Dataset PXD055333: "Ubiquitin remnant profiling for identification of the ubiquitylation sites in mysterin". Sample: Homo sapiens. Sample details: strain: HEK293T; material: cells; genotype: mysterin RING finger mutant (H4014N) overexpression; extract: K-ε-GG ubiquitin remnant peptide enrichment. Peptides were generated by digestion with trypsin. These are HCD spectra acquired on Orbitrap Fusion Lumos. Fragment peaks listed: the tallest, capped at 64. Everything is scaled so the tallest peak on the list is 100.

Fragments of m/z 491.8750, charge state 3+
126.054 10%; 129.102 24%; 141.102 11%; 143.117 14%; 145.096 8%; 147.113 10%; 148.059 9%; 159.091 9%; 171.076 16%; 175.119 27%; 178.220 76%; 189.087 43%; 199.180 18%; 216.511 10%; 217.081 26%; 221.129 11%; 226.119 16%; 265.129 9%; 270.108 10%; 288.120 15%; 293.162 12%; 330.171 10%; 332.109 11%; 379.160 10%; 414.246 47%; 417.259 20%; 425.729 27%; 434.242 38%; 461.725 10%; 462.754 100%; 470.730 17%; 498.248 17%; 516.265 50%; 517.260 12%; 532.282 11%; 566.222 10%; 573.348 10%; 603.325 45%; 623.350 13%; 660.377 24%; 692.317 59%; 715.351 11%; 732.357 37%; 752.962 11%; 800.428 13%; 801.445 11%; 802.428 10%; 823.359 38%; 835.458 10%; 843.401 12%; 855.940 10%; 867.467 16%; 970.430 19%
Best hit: SEDATFMC[+57.0215]DK[+114.0429]R
Estimated confidence: 99%
Molecular formula: C58H92N18O23S2; Theoretical neutral mass: 1472.6024 Da; Precursor mass error: +0.5 ppm; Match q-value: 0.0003; From protein: Transcriptional repressor NF-X1 (NFX1, Q12986); Location: 677-687; Organism: Homo sapiens; Measured neutral mass: 1472.603 Da; Order not shown by the fragments: S1-E2, A4-T5
What each peak is:
- 175.119: y1
- 189.087: a2
- 217.081: b2
- 270.108: internal-DAT-H2O
- 288.120: internal-DAT
- 332.109: b3
- 417.259: y2
- 532.282: y3
- 692.317: y4
- 823.359: y5
- 970.430: y6